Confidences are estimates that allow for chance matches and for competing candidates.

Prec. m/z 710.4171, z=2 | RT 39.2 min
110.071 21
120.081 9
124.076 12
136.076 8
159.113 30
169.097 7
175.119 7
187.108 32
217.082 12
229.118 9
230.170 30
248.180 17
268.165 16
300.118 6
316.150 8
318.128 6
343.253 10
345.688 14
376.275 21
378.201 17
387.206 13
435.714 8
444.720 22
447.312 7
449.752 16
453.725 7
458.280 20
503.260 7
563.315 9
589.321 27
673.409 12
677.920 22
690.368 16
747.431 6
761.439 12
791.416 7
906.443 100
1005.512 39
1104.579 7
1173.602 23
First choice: [TMT6plex]-LDAFAPEAK[TMT6plex]
Conf.: 0.90
Modified residues: a TMT 6/10/11-plex tag on the N-terminus and a TMT 6/10/11-plex tag on K9
Error: +1.5 ppm
Explained intensity: 16%
Bonds covered: 5 of 8
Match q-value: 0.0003
Protein match: Acetolactate synthase (ilvB, A0A6P1ZJL3)
Neutral mass: 1418.820 Da
Order not shown by the fragments: A3-A5, P6-E7
Labelled peaks:
Imm-F 120.081
cleaved tag 230.170
b1 343.253
y1 376.275
y2 447.312
b2 458.280
y4 673.409

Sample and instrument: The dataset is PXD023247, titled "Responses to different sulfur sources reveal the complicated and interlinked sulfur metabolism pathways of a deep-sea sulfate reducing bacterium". The sample under study is from Oceanidesulfovibrio marinus. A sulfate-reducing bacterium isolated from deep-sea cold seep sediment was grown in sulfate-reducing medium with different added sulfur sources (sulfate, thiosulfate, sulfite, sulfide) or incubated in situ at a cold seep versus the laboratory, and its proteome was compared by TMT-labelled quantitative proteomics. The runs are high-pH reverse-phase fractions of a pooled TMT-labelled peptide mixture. Recorded for this sample: run type: fraction series; strain: CS1; material: cells. Digestion was done with trypsin. Precursors were fragmented using HCD; instrument: Q Exactive Plus.